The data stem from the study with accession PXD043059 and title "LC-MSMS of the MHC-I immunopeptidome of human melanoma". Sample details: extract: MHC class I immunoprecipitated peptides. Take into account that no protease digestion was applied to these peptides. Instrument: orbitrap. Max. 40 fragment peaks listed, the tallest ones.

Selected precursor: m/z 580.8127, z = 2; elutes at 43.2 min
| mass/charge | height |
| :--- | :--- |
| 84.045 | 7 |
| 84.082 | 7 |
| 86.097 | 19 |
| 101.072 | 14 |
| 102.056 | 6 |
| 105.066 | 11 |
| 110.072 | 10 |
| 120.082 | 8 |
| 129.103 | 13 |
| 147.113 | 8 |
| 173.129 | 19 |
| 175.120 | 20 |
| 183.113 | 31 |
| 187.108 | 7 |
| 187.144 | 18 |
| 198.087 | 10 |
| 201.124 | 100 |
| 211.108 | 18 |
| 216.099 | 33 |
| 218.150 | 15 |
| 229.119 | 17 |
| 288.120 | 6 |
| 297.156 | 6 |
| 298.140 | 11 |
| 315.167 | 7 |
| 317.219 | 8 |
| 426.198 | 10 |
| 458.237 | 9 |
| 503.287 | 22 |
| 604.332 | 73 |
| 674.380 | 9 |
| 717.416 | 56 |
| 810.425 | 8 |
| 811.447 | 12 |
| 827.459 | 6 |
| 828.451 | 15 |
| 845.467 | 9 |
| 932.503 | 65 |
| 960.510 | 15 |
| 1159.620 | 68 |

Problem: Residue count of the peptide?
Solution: The peptide is 11 residues long.

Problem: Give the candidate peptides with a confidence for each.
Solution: EVSQLTGEVAK (secure, 99%)

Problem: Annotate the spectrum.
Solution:
imm. E-H2O 84.045
imm. K-NH3 84.082
imm. L/I 86.097
imm. Q 101.072
a1 102.056
y1-H2O 129.103
y1 147.113
VS internal 187.108
SQ-H2O internal 198.087
a2 201.124
b2-H2O 211.108
SQ internal 216.099
y2 218.150
b2 229.119
TGE internal 288.120
VSQ-H2O internal 297.156
b3-H2O 298.140
VSQ internal 315.167
y3 317.219
b4-H2O 426.198
y5 503.287
y6 604.332
y7 717.416
y8-H2O 827.459
y8-NH3 828.451
y8 845.467
y9 932.503